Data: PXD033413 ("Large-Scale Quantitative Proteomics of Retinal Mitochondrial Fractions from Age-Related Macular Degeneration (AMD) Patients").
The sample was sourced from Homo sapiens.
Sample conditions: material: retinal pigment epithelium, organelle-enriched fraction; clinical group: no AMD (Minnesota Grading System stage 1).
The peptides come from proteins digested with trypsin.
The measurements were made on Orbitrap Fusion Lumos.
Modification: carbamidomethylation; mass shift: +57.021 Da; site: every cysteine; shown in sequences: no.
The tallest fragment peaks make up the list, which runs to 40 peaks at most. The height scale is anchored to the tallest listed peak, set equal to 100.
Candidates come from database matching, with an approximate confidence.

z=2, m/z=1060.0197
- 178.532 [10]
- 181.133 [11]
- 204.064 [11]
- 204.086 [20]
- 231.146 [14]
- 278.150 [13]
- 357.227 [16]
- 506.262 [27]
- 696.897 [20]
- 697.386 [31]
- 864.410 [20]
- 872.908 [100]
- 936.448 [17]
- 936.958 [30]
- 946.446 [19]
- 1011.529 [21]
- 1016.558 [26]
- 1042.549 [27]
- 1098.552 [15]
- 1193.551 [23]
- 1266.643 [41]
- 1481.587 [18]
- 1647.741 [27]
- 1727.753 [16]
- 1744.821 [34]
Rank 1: KVFPPDEIEQVSNKDDMK
Conf.: very likely, 90%
Modified residues: none; Formula: C92H147N23O32S; Calculated monoisotopic mass: 2118.0303 Da; Precursor error: -2.6 ppm; From protein: Mitochondrial carrier homolog 1 (MTCH1, Q9NZJ7); Position in protein: 171-188; Species: Homo sapiens; Neutral mass: 2118.025 Da; Order not shown by the fragments: K1-V2, P5-I8, E9-Q10, V11-D16, M17-K18
Ion assignments: y(15)^2+ (872.908), y(15) (1744.821), y(14) (1647.741), y(10) (1193.551), y(15)-17^2+ (864.410), y(16)^2+ (946.446), y(8) (936.448), b(3)-18 (357.227), y(15)-17 (1727.753), y(2) (278.150)